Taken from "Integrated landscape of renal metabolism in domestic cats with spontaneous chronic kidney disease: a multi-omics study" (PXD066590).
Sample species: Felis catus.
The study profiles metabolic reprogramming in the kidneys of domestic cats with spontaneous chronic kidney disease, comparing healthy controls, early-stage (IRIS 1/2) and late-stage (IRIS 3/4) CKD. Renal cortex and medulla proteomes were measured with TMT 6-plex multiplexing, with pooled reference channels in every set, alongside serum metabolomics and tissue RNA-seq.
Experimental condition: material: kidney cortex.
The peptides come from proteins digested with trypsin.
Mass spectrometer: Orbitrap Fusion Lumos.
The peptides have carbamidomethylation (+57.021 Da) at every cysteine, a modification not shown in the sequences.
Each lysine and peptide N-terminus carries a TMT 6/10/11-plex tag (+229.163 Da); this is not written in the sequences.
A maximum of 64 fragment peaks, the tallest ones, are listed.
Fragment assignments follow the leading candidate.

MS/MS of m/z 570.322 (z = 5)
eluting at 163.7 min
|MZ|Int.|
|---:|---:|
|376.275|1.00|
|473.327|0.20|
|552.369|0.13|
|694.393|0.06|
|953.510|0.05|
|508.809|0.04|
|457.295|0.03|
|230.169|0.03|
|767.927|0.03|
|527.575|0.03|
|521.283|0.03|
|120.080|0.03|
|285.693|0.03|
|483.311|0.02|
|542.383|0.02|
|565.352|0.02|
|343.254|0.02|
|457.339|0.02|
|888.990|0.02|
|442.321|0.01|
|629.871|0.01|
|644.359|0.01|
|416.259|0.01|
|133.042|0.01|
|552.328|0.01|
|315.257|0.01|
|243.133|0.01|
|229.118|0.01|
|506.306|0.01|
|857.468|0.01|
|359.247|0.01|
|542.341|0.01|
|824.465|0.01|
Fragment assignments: 376.275 [y(1) +K] | 473.327 [y(2) +P] | 285.693 [y(3)++ +P] | 508.809 [b(5)++] | 565.352 [b(6)++ +I] | 629.871 [b(7)++ +E] | 694.393 [b(8)++ +E] | 767.927 [b(9)++ +F] | 824.465 [b(10)++ +L] | 888.990 [b(11)++ +E] | 953.510 [b(12)++ +E] | 359.247 [y(1)-NH3] | 552.369 [y(3)-H2O] | 229.118 [internal-EV] | 243.133 [internal-IE] | 120.080 [immonium F] | 133.042 [immonium C(cam)] | 230.169 [intact tag]
Proposed peptide: TDVNKIEEFLEEVLCPPK (99%)
Molecular formula: C120[13C]12H214N25[15N]3O38S; Monoisotopic mass: 2846.5708 Da; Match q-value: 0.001; Protein match: Chloride intracellular channel protein (CLIC4, A0ABI8AD37); Taxon: Felis catus; Observed mass: 2846.574 Da; Residues whose order the peaks leave open: T1-K5, V13-C15